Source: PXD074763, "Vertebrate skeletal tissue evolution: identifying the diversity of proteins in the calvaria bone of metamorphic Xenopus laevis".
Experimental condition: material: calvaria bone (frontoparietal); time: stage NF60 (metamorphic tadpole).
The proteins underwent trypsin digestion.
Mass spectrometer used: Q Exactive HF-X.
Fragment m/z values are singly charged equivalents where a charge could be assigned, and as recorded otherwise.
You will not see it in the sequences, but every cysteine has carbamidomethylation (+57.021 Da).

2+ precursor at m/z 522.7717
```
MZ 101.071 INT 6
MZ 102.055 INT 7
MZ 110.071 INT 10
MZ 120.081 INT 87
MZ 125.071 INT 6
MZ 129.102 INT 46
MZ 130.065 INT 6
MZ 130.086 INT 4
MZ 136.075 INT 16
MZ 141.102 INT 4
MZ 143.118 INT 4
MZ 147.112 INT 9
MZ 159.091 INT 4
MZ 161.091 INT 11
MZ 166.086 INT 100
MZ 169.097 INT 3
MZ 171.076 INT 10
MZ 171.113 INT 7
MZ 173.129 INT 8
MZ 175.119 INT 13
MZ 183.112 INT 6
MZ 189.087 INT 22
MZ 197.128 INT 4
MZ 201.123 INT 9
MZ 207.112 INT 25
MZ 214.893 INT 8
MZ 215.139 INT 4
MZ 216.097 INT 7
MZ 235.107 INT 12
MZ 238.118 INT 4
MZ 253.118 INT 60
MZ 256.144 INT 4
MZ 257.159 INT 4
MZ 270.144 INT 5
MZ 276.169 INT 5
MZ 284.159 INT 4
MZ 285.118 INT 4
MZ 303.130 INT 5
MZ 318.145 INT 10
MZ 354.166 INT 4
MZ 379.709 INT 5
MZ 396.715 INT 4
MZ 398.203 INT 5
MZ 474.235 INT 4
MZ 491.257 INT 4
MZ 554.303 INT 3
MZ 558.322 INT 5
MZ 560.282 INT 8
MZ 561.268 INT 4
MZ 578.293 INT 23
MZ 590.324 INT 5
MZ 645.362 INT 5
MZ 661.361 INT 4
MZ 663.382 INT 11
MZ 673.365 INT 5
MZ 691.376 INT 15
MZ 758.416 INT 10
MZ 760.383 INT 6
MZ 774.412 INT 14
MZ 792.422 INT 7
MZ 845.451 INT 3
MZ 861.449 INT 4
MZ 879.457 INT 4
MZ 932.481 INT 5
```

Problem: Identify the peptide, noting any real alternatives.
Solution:
1) KFSQSITSF [confident, 99%]

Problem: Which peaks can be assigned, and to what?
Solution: imm Q 101.071; imm F 120.081; int. TS-CO 161.091; y1 166.086; int. TS-H2O 171.076; int. SI-CO 173.129; int. SI-H2O 183.112; int. TS 189.087; int. IT-H2O 197.128; int. SI 201.123; int. IT 215.139; int. SQ 216.097; y2-H2O 235.107; y2 253.118; b2 276.169; int. SQS-H2O 285.118; int. SQS 303.130; y3 354.166; b7++ 396.715; b4-NH3 474.235; b4 491.257; b5-H2O 560.282; b5-NH3 561.268; b5 578.293; a6 663.382; b6-H2O 673.365; b6 691.376; b7-H2O 774.412; b7 792.422; b8-H2O 861.449; b8 879.457